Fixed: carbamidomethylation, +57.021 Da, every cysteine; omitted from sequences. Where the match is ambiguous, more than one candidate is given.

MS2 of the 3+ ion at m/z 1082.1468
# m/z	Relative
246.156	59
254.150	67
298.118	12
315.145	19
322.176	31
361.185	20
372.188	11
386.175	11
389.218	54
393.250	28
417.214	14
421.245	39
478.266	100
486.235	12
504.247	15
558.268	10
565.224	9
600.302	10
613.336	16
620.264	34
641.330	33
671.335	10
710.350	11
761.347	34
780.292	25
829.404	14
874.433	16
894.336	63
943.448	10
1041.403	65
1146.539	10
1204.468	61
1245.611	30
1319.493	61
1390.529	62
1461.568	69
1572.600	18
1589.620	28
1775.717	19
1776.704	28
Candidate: [Gln->pyro-Glu]-QIPVGYSAADISANVWQAADYFNCGSDDAR, near certain, 99%
Modifications: cyclisation to pyroglutamate on the N-terminus
Elemental formula: C141H202N38O49S
Theoretical neutral mass: 3243.4204 Da
Error: -0.6 ppm
Matched intensity: 78%
From protein: 1,3-beta-glucanosyltransferase (BJF96_g5848, A0A2J8CNV3)
Position in protein: 200-229
Species: Verticillium dahliae
Precursor neutral mass: 3243.419 Da
Stretches of unproven order: Q1-P3, S7-V15, G25-D27, A29-R30
Ion assignments: 246.156 = y2, 254.150 = internal PVG, 315.145 = internal WQ, 322.176 = b3, 361.185 = y3, 372.188 = internal SANV, 393.250 = a4, 417.214 = internal PVGY, 421.245 = b4, 478.266 = b5, 504.247 = internal PVGYS, 613.336 = a6, 620.264 = y6, 641.330 = b6, 710.350 = b7-H2O, 780.292 = y7, 894.336 = y8, 1041.403 = y9, 1204.468 = y10, 1319.493 = y11, 1390.529 = y12, 1461.568 = y13, 1572.600 = y14-NH3, 1589.620 = y14, 1775.717 = y15

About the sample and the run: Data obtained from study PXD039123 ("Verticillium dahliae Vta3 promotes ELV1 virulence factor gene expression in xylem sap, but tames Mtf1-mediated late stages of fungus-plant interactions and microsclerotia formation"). The sample comes from Verticillium dahliae JR2. Enzyme used for proteolysis: trypsin. Analysis was carried out on Q Exactive HF. The software merged each recognised isotope cluster into one peak at charge 1.